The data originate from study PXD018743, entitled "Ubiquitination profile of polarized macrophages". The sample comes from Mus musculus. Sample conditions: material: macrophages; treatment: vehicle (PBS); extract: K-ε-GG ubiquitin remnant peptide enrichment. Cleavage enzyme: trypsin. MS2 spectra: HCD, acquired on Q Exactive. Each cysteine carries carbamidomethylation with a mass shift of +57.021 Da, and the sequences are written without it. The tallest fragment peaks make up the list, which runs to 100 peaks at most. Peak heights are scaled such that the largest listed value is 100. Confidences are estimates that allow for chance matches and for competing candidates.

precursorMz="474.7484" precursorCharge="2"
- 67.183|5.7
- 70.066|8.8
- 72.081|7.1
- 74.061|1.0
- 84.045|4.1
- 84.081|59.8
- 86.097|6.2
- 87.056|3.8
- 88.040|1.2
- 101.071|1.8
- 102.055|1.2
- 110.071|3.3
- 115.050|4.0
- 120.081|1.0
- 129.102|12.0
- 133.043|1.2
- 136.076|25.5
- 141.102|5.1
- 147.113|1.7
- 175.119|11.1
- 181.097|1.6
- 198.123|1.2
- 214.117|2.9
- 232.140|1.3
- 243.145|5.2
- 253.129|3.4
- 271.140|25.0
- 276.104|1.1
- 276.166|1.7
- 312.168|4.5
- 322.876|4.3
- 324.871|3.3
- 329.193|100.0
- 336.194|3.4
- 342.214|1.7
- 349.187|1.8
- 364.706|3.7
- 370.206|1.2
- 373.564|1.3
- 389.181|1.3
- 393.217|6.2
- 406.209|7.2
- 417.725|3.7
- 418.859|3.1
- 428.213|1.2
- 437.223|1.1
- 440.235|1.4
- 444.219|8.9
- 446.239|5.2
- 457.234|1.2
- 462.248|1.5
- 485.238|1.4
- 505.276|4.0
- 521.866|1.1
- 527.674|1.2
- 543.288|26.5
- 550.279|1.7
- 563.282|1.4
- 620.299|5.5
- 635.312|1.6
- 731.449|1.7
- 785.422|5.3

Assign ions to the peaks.
175.119 y1, 232.140 y2, 329.193 y3, 444.219 y4, 543.288 y5, 785.422 y6, 393.217 y6(2+), 406.209 b2, 505.276 b3, 620.299 b4, 312.168 y3-NH3, 389.181 b2-NH3, 342.214 int(K[GG]V), 70.066 Imm-P, 72.081 Imm-V, 88.040 Imm-D, 136.076 Imm-Y

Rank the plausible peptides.
YK[GG]VDPGR [0.99]

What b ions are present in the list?
b2, b3 and b4.